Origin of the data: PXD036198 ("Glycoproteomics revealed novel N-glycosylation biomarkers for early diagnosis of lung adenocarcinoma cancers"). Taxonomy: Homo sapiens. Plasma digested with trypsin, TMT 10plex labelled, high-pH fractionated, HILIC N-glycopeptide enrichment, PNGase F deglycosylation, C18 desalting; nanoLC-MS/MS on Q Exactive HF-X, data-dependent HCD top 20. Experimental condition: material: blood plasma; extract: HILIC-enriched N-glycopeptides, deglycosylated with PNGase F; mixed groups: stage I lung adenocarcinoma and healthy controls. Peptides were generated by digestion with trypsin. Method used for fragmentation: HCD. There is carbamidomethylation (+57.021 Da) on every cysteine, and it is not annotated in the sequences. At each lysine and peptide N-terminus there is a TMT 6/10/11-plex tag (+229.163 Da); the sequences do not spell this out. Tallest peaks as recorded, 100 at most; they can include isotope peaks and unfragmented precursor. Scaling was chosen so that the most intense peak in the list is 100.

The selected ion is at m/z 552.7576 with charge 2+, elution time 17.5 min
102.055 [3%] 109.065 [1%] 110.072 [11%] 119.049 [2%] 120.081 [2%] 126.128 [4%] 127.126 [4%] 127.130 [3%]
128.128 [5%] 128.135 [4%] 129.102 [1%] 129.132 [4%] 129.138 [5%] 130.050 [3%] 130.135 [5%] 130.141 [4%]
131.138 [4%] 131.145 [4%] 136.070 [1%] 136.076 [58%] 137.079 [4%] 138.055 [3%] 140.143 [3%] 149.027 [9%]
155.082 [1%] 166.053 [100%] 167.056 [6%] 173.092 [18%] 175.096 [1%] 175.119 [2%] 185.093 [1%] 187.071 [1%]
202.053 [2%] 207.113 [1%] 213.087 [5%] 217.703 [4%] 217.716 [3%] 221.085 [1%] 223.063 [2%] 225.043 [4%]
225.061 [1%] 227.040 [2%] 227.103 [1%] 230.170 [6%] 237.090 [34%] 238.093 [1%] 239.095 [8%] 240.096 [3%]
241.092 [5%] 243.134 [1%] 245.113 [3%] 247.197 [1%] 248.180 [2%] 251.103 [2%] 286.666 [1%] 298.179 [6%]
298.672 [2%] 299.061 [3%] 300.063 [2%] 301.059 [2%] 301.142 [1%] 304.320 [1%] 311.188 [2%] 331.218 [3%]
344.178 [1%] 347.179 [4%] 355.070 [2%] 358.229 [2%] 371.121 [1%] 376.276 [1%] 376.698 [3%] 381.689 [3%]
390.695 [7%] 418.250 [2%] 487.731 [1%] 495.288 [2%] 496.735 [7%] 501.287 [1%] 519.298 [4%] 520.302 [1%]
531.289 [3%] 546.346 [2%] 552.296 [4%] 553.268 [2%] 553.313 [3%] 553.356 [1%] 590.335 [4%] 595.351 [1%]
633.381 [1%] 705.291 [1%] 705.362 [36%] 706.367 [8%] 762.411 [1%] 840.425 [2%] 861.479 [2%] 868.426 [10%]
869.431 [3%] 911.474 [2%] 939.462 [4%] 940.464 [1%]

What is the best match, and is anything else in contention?
TSTADYAM(ox), 99%

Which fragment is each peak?
y1-CH4SO (102.055), reporter ion (126.128), reporter ion (127.126), reporter ion (127.130), reporter ion (128.128), reporter ion (128.135), reporter ion (129.132), reporter ion (129.138), reporter ion (130.135), reporter ion (130.141), reporter ion (131.138), reporter ion (131.145), immonium Y (136.076), immonium Y iso1 (137.079), y1 (166.053), y1 iso1 (167.056), y2-CH4SO (173.092), AD internal (187.071), tag ion (230.170), y2 (237.090), y2 iso1 (238.093), b1 (331.218), b2 (418.250), b3-H2O (501.287), b3 (519.298), b3 iso1 (520.302), b4 (590.335), b5 (705.362), b5 iso1 (706.367), a6 (840.425), b6 (868.426), b6 iso1 (869.431), b7 (939.462), b7 iso1 (940.464)

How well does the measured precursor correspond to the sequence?
The m/z calculates to 552.7577, so the error is -0.1 ppm.

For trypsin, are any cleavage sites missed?
No.

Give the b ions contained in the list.
b1, b2, b3, b4, b5, b6 and b7.

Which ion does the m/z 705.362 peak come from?
The peak at m/z 705.362 comes from b5, that is, the first 5 residues (TSTAD), charge 1+.